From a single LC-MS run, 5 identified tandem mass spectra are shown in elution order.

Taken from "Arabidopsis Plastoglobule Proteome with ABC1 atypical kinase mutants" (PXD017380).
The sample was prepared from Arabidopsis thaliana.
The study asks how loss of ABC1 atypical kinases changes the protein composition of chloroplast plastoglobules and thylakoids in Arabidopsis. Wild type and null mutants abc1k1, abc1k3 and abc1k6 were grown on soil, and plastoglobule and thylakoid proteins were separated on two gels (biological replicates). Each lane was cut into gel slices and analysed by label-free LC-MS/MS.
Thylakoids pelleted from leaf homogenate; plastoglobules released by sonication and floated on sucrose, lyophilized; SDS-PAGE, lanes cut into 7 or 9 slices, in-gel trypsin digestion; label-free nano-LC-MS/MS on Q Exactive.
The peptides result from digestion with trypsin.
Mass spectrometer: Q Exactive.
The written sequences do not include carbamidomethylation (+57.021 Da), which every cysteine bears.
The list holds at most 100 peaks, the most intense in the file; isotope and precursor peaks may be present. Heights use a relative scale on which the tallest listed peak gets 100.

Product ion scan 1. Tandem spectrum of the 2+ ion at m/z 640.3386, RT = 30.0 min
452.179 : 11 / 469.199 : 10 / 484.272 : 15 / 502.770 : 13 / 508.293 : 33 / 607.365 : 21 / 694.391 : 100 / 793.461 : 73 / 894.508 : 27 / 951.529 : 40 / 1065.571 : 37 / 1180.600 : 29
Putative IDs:
1. VDNGTVSVGYIR | 99%
Molecular formula: C55H90N16O19 | Explained intensity: 83% | Order not fixed by the main ion series: S7-V8, G9-R12
What each peak is:
- y_4, 508.293
- y_6, 694.391
- y_7, 793.461
- y_8, 894.508
- y_9, 951.529
- y_10, 1065.571
- y_11, 1180.600

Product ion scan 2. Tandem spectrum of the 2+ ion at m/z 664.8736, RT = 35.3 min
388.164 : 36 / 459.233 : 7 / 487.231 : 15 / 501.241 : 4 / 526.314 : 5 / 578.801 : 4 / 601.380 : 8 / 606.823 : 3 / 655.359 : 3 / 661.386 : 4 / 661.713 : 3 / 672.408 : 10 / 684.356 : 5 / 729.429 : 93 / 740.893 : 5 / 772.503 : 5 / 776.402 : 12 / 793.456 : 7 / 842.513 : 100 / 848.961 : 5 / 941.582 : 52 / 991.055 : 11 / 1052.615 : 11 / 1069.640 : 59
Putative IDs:
1. VCQVIGAIVDVR | 90%
Molecular formula: C57H101N17O17S | Explained intensity: 82% | Order not fixed by the main ion series: V1-C2, A7-R12
What each peak is:
- y_6, 672.408
- y_7, 729.429
- y_8, 842.513
- y_9, 941.582
- y_10, 1069.640
- b_3, 388.164
- b_4, 487.231
- y_10-NH3, 1052.615
- y_10-H2O^2, 526.314
- y_11-NH3^2, 606.823

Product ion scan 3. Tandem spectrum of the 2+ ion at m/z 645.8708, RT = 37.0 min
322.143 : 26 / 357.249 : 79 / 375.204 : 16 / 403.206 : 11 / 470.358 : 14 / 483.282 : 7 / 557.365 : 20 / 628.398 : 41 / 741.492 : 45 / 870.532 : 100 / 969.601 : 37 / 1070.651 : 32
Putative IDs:
1. GYTVELASLPLK | 99%
Molecular formula: C60H99N13O18 | Explained intensity: 91% | Order not fixed by the main ion series: G1-Y2, S8-L9, P10-K12
What each peak is:
- y_3, 357.249
- y_5, 557.365
- y_6, 628.398
- y_7, 741.492
- y_8, 870.532
- y_9, 969.601
- y_10, 1070.651
- b_3, 322.143
- b_4-H2O, 403.206

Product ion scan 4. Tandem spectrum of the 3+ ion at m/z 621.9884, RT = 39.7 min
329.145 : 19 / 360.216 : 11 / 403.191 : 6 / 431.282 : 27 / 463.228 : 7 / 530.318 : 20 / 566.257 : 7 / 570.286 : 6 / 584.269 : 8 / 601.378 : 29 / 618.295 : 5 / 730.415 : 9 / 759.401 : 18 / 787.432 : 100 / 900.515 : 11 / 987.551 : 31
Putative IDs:
1. SASTPSAFQSLGEAVAAAAK | 90%
Molecular formula: C80H130N22O29 | Explained intensity: 72% | Order not fixed by the main ion series: S1-T4, P5-Q9, A14-K20
What each peak is:
- y_7, 601.378
- y_8, 730.415
- y_9, 787.432
- y_10, 900.515
- y_11, 987.551
- y_16^2, 759.401
- b_4-H2O, 329.145
- b_7-H2O, 584.269

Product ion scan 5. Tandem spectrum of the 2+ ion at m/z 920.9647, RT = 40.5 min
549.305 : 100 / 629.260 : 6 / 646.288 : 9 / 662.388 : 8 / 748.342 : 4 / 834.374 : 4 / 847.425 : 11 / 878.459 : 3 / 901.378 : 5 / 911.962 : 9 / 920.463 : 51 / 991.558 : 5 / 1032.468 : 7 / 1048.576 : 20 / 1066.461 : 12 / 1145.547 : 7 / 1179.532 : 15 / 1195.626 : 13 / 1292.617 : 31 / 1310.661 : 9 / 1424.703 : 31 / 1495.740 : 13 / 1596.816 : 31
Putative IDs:
1. FPTANDFGSEIIPFSAK | 99%
Molecular formula: C86H125N19O26 | Explained intensity: 80% | Order not fixed by the main ion series: S9-E10, P13-K17
What each peak is:
- y_5, 549.305
- y_6, 662.388
- y_9, 991.558
- y_10, 1048.576
- y_11, 1195.626
- y_12, 1310.661
- y_13, 1424.703
- y_14, 1495.740
- y_15, 1596.816
- y_16^2, 847.425
- b_6, 646.288
- b_10, 1066.461
- b_11, 1179.532
- b_12, 1292.617
- b_6-NH3, 629.260
- p-H2O^2, 911.962